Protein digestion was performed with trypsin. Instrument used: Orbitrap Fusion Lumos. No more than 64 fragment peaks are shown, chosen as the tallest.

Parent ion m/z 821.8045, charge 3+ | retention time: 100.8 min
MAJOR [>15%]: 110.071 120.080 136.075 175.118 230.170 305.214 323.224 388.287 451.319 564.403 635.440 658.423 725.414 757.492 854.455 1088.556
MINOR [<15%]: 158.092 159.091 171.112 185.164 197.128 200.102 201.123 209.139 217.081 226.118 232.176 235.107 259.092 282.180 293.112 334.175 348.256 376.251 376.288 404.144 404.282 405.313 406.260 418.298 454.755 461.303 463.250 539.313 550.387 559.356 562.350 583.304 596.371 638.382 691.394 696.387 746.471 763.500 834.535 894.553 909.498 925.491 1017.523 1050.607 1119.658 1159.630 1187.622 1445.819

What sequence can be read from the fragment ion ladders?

The precursor at m/z 821.8045, charge 3+, has a neutral mass of 2462.392 Da.

y series, reading in from the C-terminus, initial value water plus a proton (19.018):
y1 451.319: +432.301 = K(+304.21)
y2 564.403: +113.084 = L/I
y3 635.440: +71.037 = A
y4 763.500: +128.060 = Q
y5 834.535: +71.035 = A
y7 1050.607: +216.072 = a gap consistent with D + T, or E + S
Intact peptide (MH+) less the final y ion: 1412.79 = a gap, left open

The b-ion series, read from the N-terminus, with a start of 1.007 (one proton):
b2 596.371: +595.364 = a gap consistent with K(+304.21) + Y
b3 725.414: +129.043 = E
b4 854.455: +129.041 = E
b5 1017.523: +163.068 = Y
b6 1088.556: +71.033 = A
b7 1187.622: +99.066 = V

Across the two ladders, b 1187.622 to the complement of y 1050.607: 226.18 = a mass that would fit L/I + L/I

Result: [gap 595.364]EEYAV[gap 226.18][gap 216.072]AQALK[TMTpro], incomplete where a mass is shown. Any L could be I.

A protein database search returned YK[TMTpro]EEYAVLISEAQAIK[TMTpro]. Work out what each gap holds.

595.364 Da is YK[TMTpro], whose residues add up to 595.365.
226.18 Da is LI, whose residues add up to 226.168.
216.072 Da is SE, whose residues add up to 216.075.
Total: 2462.392 Da calculated, 2462.392 Da from the precursor.

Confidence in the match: 0.99
Peak assignments:
  136.075 imm Y
  305.214 tag ion
  334.175 int. YAV
  451.319 y1
  564.403 y2
  596.371 b2
  635.440 y3
  691.394 int. K[TMTpro]EE
  725.414 b3
  746.471 y4-NH3
  763.500 y4
  834.535 y5
  854.455 b4
  1017.523 b5
  1050.607 y7
  1088.556 b6
  1159.630 a7
  1187.622 b7